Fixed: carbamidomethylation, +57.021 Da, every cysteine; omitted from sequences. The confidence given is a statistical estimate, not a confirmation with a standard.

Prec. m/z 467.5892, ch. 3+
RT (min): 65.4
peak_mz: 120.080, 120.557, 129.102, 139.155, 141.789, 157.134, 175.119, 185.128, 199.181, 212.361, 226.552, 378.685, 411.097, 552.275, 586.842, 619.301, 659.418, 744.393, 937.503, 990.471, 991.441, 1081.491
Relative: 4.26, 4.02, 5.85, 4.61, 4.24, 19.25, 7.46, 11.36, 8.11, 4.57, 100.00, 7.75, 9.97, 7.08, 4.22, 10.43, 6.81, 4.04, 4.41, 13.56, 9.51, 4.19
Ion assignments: 120.080 imm F | 157.134 a2 | 175.119 y1 | 185.128 b2 | 378.685 y6^2+ | 552.275 y9^2+ | 619.301 y5 | 990.471 y8
ID: IAIISFHSLEDR, very strong, 99%
Modifications: none; Precursor mass error: -0.1 ppm; Matched intensity: 32%; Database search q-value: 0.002; Protein match: Ribosomal RNA small subunit methyltransferase H (rsmH, A0A172T481); Location: 240-251

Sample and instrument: The sample: organism: Fervidobacterium sp; strain: DSM 21710; genome: CP126500. Peptides were generated by digestion with trypsin. Tandem mass spectra were obtained on Orbitrap Exploris 480.